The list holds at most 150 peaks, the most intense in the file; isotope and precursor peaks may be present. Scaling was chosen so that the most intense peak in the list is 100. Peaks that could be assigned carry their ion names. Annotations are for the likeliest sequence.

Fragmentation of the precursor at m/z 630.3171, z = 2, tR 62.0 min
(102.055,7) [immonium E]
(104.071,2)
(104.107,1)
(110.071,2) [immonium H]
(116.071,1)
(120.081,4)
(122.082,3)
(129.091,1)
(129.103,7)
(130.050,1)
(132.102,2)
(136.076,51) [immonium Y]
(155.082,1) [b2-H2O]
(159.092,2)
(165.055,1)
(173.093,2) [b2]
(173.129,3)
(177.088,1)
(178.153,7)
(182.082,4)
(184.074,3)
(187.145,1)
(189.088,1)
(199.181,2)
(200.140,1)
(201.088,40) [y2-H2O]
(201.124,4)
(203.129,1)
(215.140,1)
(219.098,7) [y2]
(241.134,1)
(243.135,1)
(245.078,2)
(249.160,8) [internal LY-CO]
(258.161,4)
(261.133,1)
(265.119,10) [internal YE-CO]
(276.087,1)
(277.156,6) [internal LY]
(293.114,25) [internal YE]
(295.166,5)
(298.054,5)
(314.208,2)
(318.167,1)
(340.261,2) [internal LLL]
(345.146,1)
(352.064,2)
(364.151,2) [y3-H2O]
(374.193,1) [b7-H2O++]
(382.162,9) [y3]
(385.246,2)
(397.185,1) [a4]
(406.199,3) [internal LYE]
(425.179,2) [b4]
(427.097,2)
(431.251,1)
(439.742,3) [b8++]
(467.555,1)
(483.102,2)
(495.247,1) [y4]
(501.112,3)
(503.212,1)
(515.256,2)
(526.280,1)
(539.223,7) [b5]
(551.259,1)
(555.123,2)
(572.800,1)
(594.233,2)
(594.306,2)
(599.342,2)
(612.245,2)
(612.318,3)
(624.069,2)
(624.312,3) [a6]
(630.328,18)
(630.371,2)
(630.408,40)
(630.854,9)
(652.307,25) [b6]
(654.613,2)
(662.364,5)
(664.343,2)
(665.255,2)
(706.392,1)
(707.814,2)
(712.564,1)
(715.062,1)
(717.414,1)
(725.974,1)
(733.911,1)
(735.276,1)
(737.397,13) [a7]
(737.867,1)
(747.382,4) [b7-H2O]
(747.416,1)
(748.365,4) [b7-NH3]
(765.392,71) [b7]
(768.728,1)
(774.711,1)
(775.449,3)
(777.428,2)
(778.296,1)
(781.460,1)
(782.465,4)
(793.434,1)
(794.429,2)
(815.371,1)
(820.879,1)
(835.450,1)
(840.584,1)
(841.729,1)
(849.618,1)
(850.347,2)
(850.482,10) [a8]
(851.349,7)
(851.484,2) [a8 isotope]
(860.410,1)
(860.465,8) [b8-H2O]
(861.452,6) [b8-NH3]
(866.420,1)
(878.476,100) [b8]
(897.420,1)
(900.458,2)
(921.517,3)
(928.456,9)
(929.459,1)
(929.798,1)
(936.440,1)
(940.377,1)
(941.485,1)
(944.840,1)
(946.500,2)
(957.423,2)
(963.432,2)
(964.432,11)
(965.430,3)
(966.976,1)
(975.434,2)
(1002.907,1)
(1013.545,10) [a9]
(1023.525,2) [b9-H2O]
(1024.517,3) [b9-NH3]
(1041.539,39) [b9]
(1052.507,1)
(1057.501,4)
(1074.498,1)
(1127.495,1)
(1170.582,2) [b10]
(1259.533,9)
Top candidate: TADHNLLLYEA [firm, 99%]
Mods: none | Molecular formula: C56H86N14O19 | Mass error: +0.2 ppm | Matched intensity: 62% | Cleavages seen: 8 of 10 | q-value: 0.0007 | Protein's organism: Homo sapiens | Neutral mass: 1258.620 Da

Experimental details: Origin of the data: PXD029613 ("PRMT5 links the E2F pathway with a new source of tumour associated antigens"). Taxonomy: Homo sapiens. Sample details: strain: HCT116; material: colon cancer cells. The peptides under study were measured in the absence of a protease digestion step. Analysis was carried out on Orbitrap Fusion Lumos.